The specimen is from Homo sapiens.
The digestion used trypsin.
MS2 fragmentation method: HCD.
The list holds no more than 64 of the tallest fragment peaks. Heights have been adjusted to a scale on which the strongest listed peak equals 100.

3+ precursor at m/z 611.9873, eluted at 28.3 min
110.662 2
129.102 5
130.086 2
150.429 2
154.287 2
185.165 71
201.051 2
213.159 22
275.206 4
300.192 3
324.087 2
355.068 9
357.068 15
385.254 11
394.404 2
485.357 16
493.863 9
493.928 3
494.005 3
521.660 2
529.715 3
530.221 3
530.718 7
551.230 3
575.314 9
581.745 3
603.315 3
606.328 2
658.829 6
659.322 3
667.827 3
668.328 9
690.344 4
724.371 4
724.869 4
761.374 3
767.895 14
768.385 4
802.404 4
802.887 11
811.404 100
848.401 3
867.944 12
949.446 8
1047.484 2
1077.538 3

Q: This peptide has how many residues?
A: Length: 17 residues.

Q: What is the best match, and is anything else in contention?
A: VISSIEQKTSADGNEKK
How sure: 99%

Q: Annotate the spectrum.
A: 275.206 [y2 +KK], 575.314 [y5 +GNE], 690.344 [y6 +D], 761.374 [y7 +A], 848.401 [y8 +S], 949.446 [y9 +T], 1077.538 [y10 +K], 603.315 [y11++ +Q], 667.827 [y12++ +E], 724.371 [y13++ +I], 767.895 [y14++ +S], 811.404 [y15++ +S], 867.944 [y16++ +I], 213.159 [b2 +VI], 300.192 [b3 +S], 658.829 [b13++], 129.102 [y1-H2O], 130.086 [y1-NH3], 659.322 [y12-NH3++], 802.404 [y15-H2O++], 802.887 [y15-NH3++], 185.165 [a2], 724.869 [y13++ isotope]

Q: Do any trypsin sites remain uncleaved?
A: The chain stayed uncut after K8 and K16, which makes 2.

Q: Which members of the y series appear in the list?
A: y2, y5, y6, y7, y8, y9, y10, y11, y12, y13, y14, y15 and y16.

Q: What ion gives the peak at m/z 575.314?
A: What appears at m/z 575.314 is y5, namely the last 5 residues (GNEKK), charge 1+.

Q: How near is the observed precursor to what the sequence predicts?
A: Theoretical m/z = 611.9899, thus error = -4.3 ppm.